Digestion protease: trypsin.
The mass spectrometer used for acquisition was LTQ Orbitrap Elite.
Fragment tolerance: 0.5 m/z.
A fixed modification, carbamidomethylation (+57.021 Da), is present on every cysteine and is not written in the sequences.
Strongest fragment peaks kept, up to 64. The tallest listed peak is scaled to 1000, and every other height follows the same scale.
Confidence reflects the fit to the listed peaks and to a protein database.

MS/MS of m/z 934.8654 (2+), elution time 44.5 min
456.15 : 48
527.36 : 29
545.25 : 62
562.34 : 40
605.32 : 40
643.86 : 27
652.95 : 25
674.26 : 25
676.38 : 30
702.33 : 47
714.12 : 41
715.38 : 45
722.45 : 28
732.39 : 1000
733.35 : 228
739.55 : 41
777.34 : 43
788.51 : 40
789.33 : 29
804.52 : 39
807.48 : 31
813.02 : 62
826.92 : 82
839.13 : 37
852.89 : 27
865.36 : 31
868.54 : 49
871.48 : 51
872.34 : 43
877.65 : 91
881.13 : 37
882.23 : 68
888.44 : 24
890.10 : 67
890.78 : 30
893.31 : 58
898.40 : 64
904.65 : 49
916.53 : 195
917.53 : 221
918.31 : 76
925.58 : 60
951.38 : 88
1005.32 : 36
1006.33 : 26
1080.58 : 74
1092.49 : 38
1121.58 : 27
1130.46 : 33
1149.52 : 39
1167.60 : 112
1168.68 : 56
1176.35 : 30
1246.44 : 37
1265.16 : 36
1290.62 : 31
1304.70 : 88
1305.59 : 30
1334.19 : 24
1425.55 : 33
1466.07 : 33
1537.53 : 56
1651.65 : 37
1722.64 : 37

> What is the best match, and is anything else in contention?
DECCHSESSTACLNAK 99%

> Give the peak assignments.
732.39: y13++
1167.60: y11
877.65: y15++
951.38: y9
1304.70: y12
918.31: b7
1080.58: y10
813.02: y14++
1537.53: b13
1168.68: y11 iso1
702.33: b5
777.34: y7
605.32: y5
1149.52: y11-H2O
1092.49: b9
1651.65: b14
1722.64: b15
1246.44: b11-H2O
1005.32: b8
676.38: y6
1305.59: y12 iso1
789.33: b6
1006.33: b8 iso1
674.26: a5
652.95: y12++

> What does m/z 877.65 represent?
The peak at m/z 877.65 is assigned to y15++, which represents the last 15 residues (ECCHSESSTACLNAK), charge 2+.